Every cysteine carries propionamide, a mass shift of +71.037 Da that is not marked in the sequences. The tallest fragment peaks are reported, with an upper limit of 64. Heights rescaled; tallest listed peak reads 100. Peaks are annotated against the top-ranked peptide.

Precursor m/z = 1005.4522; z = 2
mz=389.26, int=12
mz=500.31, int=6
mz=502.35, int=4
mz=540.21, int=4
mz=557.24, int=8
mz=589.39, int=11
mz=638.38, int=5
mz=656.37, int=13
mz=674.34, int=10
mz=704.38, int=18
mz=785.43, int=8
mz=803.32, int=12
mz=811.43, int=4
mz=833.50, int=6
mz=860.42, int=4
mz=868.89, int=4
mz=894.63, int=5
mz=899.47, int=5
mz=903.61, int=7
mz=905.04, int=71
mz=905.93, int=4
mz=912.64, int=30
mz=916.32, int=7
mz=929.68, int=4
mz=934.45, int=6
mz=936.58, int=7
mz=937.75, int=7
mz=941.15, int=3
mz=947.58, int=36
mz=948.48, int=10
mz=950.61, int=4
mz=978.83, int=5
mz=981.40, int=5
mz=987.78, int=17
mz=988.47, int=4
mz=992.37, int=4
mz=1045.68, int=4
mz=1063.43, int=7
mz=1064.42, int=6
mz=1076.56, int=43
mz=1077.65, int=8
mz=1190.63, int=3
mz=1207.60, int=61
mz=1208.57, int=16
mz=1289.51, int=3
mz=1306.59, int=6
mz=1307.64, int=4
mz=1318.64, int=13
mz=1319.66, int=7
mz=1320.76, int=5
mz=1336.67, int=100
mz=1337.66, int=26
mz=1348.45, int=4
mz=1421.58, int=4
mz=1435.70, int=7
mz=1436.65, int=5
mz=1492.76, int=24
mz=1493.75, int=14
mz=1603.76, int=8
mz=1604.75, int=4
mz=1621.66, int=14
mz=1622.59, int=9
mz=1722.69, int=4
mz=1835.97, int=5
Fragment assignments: y3 or b4 at 389.26, b5-H2O at 500.31, y4 at 502.35, b6-H2O at 557.24, y5 at 589.39, b7-H2O at 656.37, b7 at 674.34, y6 at 704.38, b8-H2O at 785.43, b8 at 803.32, y14²⁺ at 811.43, y7 at 833.50, y15²⁺ at 868.89, y16²⁺ at 912.64, b9-H2O at 916.32, b9 at 934.45, y8 at 947.58, y8 iso1 at 948.48, b10 at 1063.43, b10 iso1 at 1064.42, y9 at 1076.56, y9 iso1 at 1077.65, y10-NH3 at 1190.63, y10 at 1207.60, y10 iso1 at 1208.57, b12-NH3 at 1289.51, b12 at 1306.59, b12 iso1 at 1307.64, y11-H2O at 1318.64, y11 at 1336.67, y11 iso1 at 1337.66, b13 at 1421.58, y12 at 1435.70, y12 iso1 at 1436.65, y13 at 1492.76, y13 iso1 at 1493.75, y14-H2O or b15-H2O at 1603.76, b15 at 1621.66, b15 iso1 at 1622.59, b16 at 1722.69, b17 at 1835.97
Best hit: SVSDEGVEMENEDSLTLR
Conf.: 0.99
Molecular formula: C80H132N22O36S
Precursor error: +0.2 ppm

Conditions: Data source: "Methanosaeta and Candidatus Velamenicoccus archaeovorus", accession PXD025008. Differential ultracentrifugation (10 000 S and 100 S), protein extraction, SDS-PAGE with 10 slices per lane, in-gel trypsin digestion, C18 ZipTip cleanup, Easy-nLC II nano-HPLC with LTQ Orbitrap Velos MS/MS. Recorded for this sample: run type: fraction series; organism: Methanosaeta and Candidatus Velamenicoccus archaeovorus (enrichment culture); material: cells; medium: methanogenic medium with limonene as carbon source; fraction: gel slice 02. Cleaved with trypsin. MS/MS on LTQ Orbitrap Velos, fragmentation by CID. Expect fragment mass errors of up to 0.5 m/z.